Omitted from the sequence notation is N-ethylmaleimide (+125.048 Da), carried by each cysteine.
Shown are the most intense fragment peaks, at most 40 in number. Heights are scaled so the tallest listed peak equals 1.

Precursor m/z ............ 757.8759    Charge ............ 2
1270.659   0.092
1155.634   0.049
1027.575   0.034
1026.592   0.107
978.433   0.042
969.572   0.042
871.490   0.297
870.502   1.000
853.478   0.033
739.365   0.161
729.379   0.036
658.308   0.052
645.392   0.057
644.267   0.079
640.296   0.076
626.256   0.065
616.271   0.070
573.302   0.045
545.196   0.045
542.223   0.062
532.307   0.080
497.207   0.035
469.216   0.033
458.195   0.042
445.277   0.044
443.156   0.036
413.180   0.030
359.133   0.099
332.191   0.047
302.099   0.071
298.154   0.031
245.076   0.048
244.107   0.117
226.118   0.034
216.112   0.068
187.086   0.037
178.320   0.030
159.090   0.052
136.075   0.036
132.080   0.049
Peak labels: y3 (332.191), y4 (445.277), y5 (532.307), y6 (645.392), y8 (870.502), y9 (969.572), y10 (1026.592), y11 (1155.634), y12 (1270.659), b2 (244.107), b3 (359.133), b5 (545.196), b6 (644.267), y8-NH3 (853.478), b6-H2O (626.256), a2 (216.112), a6 (616.271), int(PQ) (226.118), int(DE) (245.076), int(DEG) (302.099), W immonium (159.090)
Call: GWDEGVPQLSLGQK picked at isotope +1
Confidence in the match: very likely
Formula: C67H104N18O22; Matched intensity: 66%; Bonds covered: 9 of 13; Measured neutral mass: 1513.737 Da (M+1 peak); Order not shown by the fragments: G1-W2, P7-Q8, G12-K14

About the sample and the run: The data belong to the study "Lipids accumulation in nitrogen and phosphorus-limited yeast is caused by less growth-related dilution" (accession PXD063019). Species in the dataset: Yarrowia lipolytica and Rhodotorula toruloides. Peptides were produced with trypsin as the protease. MS/MS fragmentation: HCD.